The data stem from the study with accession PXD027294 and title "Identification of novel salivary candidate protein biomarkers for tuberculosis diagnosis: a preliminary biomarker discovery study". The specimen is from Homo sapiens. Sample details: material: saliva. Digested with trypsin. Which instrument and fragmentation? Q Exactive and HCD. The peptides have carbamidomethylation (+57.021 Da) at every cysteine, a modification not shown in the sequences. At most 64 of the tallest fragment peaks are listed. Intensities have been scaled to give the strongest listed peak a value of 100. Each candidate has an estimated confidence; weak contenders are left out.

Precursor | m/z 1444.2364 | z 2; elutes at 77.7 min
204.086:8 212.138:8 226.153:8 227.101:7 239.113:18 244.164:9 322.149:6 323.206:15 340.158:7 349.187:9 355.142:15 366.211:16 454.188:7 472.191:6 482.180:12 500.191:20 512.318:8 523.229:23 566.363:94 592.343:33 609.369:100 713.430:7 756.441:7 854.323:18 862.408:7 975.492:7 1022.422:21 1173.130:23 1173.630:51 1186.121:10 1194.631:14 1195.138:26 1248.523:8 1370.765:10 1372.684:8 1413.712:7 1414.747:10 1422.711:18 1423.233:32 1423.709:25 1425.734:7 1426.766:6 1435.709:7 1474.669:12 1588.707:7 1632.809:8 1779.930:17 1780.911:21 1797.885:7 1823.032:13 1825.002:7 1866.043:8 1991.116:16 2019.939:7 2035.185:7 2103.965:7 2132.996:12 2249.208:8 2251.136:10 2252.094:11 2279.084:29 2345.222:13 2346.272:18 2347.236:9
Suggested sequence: THTCPPCPAPELLGGPSVFLFPPK(carb)PK (40%)
Explained peaks:
| m/z | ion |
|---|---|
| 226.153 | y2-H2O |
| 239.113 | b2 |
| 244.164 | y2 |
| 322.149 | b3-H2O |
| 340.158 | b3 |
| 355.142 | internal CPP |
| 366.211 | internal PPK(carb) |
| 482.180 | b4-H2O |
| 500.191 | b4 |
| 512.318 | y4 |
| 523.229 | internal PPCPA |
| 592.343 | y5-NH3 |
| 609.369 | y5 |
| 756.441 | y6 |
| 854.323 | b7 |
| 1022.422 | b9 |
| 1186.121 | y22-NH3 2+ |
| 1194.631 | y22 2+ |
| 1195.138 | y22 2+ iso1 |
| 1248.523 | b11 |
| 1435.709 | precursor-NH3 2+ |
| 1474.669 | b13 |
| 1588.707 | b15 |
| 1866.043 | y17 |
| 2279.084 | b21 |